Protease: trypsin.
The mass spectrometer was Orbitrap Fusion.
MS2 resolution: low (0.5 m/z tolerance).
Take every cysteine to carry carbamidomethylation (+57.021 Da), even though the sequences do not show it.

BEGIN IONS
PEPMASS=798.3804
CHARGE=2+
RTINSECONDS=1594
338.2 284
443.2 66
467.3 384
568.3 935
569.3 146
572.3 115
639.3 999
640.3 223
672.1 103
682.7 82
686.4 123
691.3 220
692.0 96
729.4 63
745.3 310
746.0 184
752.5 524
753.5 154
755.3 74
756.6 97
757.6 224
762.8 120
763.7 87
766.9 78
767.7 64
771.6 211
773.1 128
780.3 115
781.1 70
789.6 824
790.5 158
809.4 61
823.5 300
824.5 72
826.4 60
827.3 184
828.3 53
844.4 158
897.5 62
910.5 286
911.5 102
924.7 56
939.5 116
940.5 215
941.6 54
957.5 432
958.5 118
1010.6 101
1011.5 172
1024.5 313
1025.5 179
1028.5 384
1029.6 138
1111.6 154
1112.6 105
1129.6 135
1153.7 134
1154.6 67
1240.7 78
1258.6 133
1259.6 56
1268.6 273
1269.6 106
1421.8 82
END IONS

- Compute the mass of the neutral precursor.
  1594.746 Da, which is the difference m/z − 1.00728 multiplied by 2.

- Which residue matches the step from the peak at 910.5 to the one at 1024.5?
  The separation is 114.0, consistent with asparagine (N) at residue mass 114.0.

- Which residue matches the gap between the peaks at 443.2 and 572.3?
  Measured gap 129.1 versus residue mass 129.0: a match to glutamate (E).

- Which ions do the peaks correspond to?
  338.2 y2 | 467.3 y3 | 568.3 y4 | 639.3 y5 | 752.5 y6 | 823.5 y7 | 910.5 y8 | 1024.5 y9 | 1153.7 y10 | 1268.6 y11 | 691.3 y12²⁺ | 443.2 b4 | 572.3 b5 | 686.4 b6 | 844.4 b8 | 957.5 b9 | 1028.5 b10 | 1129.6 b11 | 1258.6 b12 | 1421.8 b13 | 755.3 b7-H2O | 826.4 b8-H2O | 827.3 b8-NH3 | 939.5 b9-H2O | 940.5 b9-NH3 | 1010.6 b10-H2O | 1011.5 b10-NH3 | 1111.6 b11-H2O | 1240.7 b12-H2O | 789.6 parent-H2O²⁺ | 569.3 y4 M+1 | 640.3 y5 M+1 | 753.5 y6 M+1 | 824.5 y7 M+1 | 828.3 b8-NH3 M+1 | 911.5 y8 M+1 | 941.6 b9-NH3 M+1 | 958.5 b9 M+1 | 1025.5 y9 M+1 | 1029.6 b10 M+1 | 1154.6 y10 M+1 | 1259.6 b12 M+1 | 1269.6 y11 M+1

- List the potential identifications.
  VDIDENSALATEYR, probability 0.99

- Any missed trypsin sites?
  No site was missed.

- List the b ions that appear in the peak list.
  b4, b5, b6, b8, b9, b10, b11, b12 and b13.